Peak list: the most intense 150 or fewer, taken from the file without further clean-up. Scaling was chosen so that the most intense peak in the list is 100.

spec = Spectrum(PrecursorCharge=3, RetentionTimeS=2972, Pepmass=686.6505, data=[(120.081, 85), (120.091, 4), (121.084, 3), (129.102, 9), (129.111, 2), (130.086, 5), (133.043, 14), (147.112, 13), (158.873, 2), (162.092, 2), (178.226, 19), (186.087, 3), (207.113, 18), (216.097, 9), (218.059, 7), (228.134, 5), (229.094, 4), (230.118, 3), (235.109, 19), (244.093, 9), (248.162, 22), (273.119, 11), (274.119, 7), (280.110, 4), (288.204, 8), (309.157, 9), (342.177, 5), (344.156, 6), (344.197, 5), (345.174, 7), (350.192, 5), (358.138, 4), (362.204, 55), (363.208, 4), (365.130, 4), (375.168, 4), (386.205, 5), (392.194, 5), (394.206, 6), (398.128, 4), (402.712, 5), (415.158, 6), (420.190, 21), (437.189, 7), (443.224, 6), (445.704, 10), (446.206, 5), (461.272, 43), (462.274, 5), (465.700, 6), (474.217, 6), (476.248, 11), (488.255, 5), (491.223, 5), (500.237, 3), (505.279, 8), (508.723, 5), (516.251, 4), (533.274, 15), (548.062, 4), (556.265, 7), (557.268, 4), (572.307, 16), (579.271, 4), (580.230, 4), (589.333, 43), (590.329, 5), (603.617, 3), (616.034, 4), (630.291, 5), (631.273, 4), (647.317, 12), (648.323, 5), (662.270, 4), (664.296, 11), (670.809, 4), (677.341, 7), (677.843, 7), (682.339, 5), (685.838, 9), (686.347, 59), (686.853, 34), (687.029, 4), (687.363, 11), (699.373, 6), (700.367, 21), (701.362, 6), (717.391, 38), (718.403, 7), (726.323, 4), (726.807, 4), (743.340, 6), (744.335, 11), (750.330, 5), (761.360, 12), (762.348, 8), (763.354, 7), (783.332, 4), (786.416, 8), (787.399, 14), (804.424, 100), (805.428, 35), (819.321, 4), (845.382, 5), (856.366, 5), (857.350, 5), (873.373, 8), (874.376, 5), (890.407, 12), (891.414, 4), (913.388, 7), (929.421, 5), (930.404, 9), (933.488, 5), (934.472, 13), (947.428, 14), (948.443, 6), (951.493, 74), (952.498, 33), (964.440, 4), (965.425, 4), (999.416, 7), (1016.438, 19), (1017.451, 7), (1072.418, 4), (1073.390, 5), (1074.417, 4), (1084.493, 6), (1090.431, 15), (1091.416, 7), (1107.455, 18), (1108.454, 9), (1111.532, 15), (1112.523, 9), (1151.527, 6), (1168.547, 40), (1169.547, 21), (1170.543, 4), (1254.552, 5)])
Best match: FSGQLNNEGC[Carbamidomethyl]FSQQVNTK (almost certain, 99%)
Elemental formula: C86H132N26O31S | Calculated mass: 2056.9273 Da | Share of listed intensity explained: 71% | Backbone bonds with an ion: 15 of 17 | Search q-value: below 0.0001 | Measured neutral mass: 2056.930 Da | Residues whose order the peaks leave open: F1-S2, G3-Q4
Assigned peaks: y1 (147.112) | y2 (248.162) | y3 (362.204) | y4 (461.272) | y5 (589.333) | y6 (717.391) | y7 (804.424) | y7++ (402.712) | y8 (951.493) | y8++ (476.248) | y9 (1111.532) | y9++ (556.265) | y10 (1168.547) | b2 (235.109) | b4 (420.190) | b5 (533.274) | b6 (647.317) | b7 (761.360) | b8 (890.407) | b9 (947.428) | b10 (1107.455) | y1-H2O (129.102) | y1-NH3 (130.086) | y3-H2O (344.197) | y3-NH3 (345.174) | y5-NH3 (572.307) | y6-NH3 (700.367) | y6-H2O++ (350.192) | y7-H2O (786.416) | y7-NH3 (787.399) | y7-NH3++ (394.206) | y8-H2O (933.488) | y8-NH3 (934.472) | y10-NH3 (1151.527) | b3-H2O (274.119) | b5-NH3 (516.251) | b6-NH3 (630.291) | b7-NH3 (744.335) | b8-NH3 (873.373) | b9-H2O (929.421) | b9-NH3 (930.404) | b10-NH3 (1090.431) | a2 (207.113) | a4 (392.194) | a5 (505.279) | int. GQ (186.087) | int. SQ (216.097) | int. GC[Carbamidomethyl] (218.059) | int. LN (228.134) | int. NN (229.094) | int. NE (244.093) | int. SGQ (273.119) | int. LNN (342.177) | int. SQQ (344.156) | int. NNE (358.138) | int. GC[Carbamidomethyl]F (365.130) | int. SGQL (386.205) | int. NNEG (415.158) | int. SQQV (443.224) | int. FSQQ (491.223) | immonium F (120.081) | immonium C(cam) (133.043) | immonium F iso1 (121.084) | y3 iso1 (363.208) | y4 iso1 (462.274) | b6 iso1 (648.323) | y7 iso1 (805.428) | b8-NH3 iso1 (874.376) | b8 iso1 (891.414) | y8 iso1 (952.498) | b10 iso1 (1108.454) | y10 iso1 (1169.547) | y10 iso2 (1170.543)

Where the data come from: The enzyme used for digestion was trypsin. Note that the data were acquired on Orbitrap Fusion Lumos with HCD fragmentation.